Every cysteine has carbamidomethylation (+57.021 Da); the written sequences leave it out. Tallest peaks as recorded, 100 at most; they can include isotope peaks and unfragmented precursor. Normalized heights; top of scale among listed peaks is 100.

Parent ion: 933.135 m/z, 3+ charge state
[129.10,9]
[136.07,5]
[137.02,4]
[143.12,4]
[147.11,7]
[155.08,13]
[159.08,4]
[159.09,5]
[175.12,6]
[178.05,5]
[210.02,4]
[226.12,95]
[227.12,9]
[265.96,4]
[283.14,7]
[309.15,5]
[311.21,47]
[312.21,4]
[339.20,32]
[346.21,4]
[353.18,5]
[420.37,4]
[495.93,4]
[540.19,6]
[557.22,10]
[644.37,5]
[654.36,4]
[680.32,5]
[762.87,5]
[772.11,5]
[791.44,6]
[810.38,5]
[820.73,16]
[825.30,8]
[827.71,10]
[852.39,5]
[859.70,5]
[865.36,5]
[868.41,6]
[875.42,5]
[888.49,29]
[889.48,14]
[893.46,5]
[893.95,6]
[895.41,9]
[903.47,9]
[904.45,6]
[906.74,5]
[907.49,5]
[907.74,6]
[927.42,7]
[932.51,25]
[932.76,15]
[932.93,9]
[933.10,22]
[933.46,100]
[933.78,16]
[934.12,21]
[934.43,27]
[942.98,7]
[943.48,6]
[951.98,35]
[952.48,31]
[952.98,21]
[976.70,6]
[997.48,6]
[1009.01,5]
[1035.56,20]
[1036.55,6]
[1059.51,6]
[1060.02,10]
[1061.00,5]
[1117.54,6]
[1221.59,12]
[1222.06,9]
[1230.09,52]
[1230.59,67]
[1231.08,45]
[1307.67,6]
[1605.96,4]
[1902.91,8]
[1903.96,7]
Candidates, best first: {"PGALPEDTNPGPQTDSGKFPFGIQQAK": 0.99}
Modified residues: none
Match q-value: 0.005
From protein: AT-rich interactive domain-containing protein 1B (Arid1b, E9Q4N7)
Peak identities:
129.10,y1-H2O
147.11,y1
155.08,b2
226.12,b3
227.12,b3 isotope
283.14,GPQ internal
311.21,a4
312.21,a4 isotope
339.20,b4
346.21,y3
557.22,PEDTN internal
644.37,y6
654.36,y12^2
680.32,b7
791.44,y7
888.49,y8
895.41,b9
903.47,y17^2
942.98,y18-H2O^2
943.48,y18-H2O^2 isotope
951.98,y18^2
952.48,y18^2 isotope
952.98,y18^2 2nd isotope
1009.01,y19^2
1035.56,y9
1221.59,y23-NH3^2
1230.09,y23^2
1230.59,y23^2 isotope
1231.08,y23^2 2nd isotope

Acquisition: This one is from Mus musculus. Sample conditions: strain: RAW264.7; material: macrophage cells; extract: co-immunoprecipitate, in-gel tryptic digest. The protease here was trypsin. Measured on Q Exactive HF (HCD).